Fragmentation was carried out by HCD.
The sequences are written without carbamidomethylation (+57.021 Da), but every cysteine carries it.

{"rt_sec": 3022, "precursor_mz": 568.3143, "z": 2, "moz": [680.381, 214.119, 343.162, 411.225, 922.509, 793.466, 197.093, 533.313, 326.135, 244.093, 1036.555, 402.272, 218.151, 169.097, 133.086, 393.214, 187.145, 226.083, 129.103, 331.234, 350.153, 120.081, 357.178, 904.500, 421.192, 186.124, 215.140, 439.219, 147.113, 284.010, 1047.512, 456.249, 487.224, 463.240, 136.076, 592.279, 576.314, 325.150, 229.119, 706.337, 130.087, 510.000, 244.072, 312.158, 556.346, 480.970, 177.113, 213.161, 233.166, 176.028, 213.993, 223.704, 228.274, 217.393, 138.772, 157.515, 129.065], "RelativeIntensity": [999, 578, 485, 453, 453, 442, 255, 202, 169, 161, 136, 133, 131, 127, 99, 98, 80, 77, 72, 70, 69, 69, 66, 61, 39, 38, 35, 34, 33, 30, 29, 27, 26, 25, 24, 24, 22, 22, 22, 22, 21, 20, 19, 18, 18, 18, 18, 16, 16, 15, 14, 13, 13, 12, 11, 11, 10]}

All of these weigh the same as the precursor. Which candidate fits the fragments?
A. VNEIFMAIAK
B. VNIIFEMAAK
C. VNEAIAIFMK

Candidate A, VNEIFMAIAK.

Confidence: very strong
What each peak is: 680.381 [y6] | 214.119 [b2] | 343.162 [b3] | 922.509 [y8] | 793.466 [y7] | 197.093 [b2-NH3] | 533.313 [y5] | 326.135 [b3-NH3] | 244.093 [int. NE] | 1036.555 [y9] | 402.272 [y4] | 218.151 [y2] | 226.083 [int. NE-H2O] | 129.103 [y1-H2O] | 331.234 [y3] | 350.153 [int. FMA] | 120.081 [imm F] | 357.178 [int. NEI] | 904.500 [y8-H2O] | 186.124 [a2] | 439.219 [b4-NH3] | 147.113 [y1] | 456.249 [b4] | 463.240 [int. IFMA] | 325.150 [b3-H2O] | 130.087 [y1-NH3]